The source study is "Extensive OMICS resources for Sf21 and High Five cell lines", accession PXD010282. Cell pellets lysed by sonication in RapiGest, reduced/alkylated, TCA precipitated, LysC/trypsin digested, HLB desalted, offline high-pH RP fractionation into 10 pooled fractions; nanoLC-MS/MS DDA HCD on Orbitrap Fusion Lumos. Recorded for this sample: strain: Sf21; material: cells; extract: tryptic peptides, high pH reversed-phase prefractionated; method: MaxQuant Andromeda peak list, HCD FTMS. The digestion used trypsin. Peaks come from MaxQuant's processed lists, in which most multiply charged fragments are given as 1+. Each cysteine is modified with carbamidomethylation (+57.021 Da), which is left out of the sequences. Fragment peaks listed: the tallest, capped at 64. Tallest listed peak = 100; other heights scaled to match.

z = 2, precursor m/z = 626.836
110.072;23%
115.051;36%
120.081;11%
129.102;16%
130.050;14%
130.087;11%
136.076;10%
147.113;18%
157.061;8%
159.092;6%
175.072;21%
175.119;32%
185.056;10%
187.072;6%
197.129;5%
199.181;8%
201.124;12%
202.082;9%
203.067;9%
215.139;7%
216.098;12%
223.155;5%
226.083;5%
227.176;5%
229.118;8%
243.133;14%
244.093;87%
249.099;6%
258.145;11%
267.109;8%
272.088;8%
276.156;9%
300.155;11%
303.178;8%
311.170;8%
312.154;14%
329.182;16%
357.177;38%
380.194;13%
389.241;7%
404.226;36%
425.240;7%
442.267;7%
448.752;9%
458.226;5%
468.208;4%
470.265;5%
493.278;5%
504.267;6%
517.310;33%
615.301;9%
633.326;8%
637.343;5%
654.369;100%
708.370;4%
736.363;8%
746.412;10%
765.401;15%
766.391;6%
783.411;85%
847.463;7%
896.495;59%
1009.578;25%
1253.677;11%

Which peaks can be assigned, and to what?
175.119 is y1 +R | 303.178 is y2 +Q | 404.226 is y3 +T | 517.310 is y4 +I | 654.369 is y5 +H | 783.411 is y6 +E | 896.495 is y7 +L | 448.752 is y7 2+ | 1009.578 is y8 +L | 115.051 is b2 +GG | 244.093 is b3 +E | 357.177 is b4 +L | 470.265 is b5 +L | 736.363 is b7 +EH | 637.343 is y5-NH3 | 765.401 is y6-H2O | 766.391 is y6-NH3 | 226.083 is b3-H2O | 216.098 is a3 | 329.182 is a4 | 442.267 is a5 | 708.370 is a7 | 187.072 is internal-GE | 197.129 is internal-IT-H2O | 199.181 is internal-LL-CO | 215.139 is internal-IT | 227.176 is internal-LL | 243.133 is internal-EL | 249.099 is internal-EH-H2O | 267.109 is internal-EH | 300.155 is internal-GEL | 380.194 is internal-LEH | 493.278 is internal-LLEH | 110.072 is immonium H

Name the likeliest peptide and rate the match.
GGELLEHITQR
Confidence: 99%
Other possibilities: none found

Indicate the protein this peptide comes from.
Ribosomal protein S6 kinase (LOC118276245, A0A2H1VUA5, Spodoptera frugiperda), residues 519 to 529; number of other genes with the same peptide: 1.

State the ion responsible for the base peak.
The signal at m/z 654.369 is annotated y5: the last 5 residues (HITQR), charge 1+.

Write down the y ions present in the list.
y1, y2, y3, y4, y5, y6, y7 and y8.

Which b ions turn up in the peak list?
b2, b3, b4, b5 and b7.